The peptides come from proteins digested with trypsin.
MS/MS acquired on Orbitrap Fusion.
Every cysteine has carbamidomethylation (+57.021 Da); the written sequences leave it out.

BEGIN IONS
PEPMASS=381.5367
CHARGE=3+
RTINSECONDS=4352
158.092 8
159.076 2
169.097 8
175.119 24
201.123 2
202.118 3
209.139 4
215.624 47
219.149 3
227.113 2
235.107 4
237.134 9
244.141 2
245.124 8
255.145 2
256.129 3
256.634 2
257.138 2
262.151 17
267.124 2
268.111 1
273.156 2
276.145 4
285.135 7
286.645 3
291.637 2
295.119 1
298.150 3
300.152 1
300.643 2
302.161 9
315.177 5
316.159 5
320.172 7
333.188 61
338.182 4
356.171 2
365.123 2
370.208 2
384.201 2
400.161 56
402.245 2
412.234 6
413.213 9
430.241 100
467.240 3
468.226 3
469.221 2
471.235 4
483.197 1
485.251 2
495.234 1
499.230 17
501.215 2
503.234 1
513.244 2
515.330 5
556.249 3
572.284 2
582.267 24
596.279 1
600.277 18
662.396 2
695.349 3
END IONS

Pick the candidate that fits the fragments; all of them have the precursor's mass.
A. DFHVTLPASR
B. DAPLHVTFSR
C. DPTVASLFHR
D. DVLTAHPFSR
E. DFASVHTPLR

The answer is A. Series b and y, matched ions: 9 for A, 3 for B, 1 for C, 2 for D and 1 for E.

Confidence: near certain, 99%
Fragment matches: 430.241 is y4; 333.188 is y3; 400.161 is b3; 215.624 is y4²⁺; 582.267 is b5-H2O; 175.119 is y1; 600.277 is b5; 499.230 is b4; 262.151 is y2; 413.213 is y4-NH3; 237.134 is int. HV; 158.092 is y1-NH3; 245.124 is y2-NH3; 169.097 is int. PA; 320.172 is int. HVT-H2O; 285.135 is int. FH; 412.234 is y4-H2O; 316.159 is y3-NH3; 315.177 is y3-H2O; 235.107 is a2; 338.182 is int. HVT; 209.139 is int. HV-CO; 471.235 is a4; 256.129 is int. PAS; 695.349 is b6-H2O; 384.201 is int. FHV; 572.284 is a5; 257.138 is int. FH-CO; 300.643 is b5²⁺; 485.251 is int. FHVT; 159.076 is int. AS; 244.141 is y2-H2O; 201.123 is int. VT; 291.637 is b5-H2O²⁺